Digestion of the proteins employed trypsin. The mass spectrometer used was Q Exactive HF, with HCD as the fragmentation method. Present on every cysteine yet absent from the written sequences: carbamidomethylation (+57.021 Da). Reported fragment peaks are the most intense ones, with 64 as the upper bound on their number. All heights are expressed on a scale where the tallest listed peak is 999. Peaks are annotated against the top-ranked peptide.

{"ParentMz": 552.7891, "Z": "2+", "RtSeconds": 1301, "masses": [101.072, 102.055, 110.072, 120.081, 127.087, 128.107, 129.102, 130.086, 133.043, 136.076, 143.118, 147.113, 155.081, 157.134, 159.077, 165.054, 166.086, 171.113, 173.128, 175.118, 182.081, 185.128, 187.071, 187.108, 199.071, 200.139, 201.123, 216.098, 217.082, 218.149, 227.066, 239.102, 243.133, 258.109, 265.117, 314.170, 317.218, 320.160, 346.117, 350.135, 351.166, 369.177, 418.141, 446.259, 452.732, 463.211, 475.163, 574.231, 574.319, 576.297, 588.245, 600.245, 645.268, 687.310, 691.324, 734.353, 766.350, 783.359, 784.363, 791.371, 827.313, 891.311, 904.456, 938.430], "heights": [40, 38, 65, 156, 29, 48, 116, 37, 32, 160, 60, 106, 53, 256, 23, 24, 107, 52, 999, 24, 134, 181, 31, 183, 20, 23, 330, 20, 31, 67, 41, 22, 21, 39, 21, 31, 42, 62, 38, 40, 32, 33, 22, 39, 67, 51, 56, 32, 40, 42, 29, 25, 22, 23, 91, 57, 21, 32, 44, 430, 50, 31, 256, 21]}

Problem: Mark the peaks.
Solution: 147.113 [y1 +K] | 218.149 [y2 +A] | 317.218 [y3 +V] | 446.259 [y4 +E] | 574.319 [y5 +Q] | 734.353 [y6 +C] | 791.371 [y7 +G] | 904.456 [y8 +I] | 452.732 [y8++] | 201.123 [b2 +SI] | 129.102 [y1-H2O] | 130.086 [y1-NH3] | 200.139 [y2-H2O] | 173.128 [a2] | 143.118 [int IG-CO] | 171.113 [int IG] | 258.109 [int QE] | 346.117 [int GCQ] | 418.141 [int CQE] | 475.163 [int GCQE] | 101.072 [immonium Q] | 102.055 [immonium E] | 133.043 [immonium C(cam)]

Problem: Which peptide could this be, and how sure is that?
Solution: SIIGCQEVAK
P(correct): 99%
Competing matches: none in contention

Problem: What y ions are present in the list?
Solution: y1, y2, y3, y4, y5, y6, y7 and y8.

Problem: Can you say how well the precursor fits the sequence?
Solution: -0.8 ppm, based on a calculated m/z of 552.7895.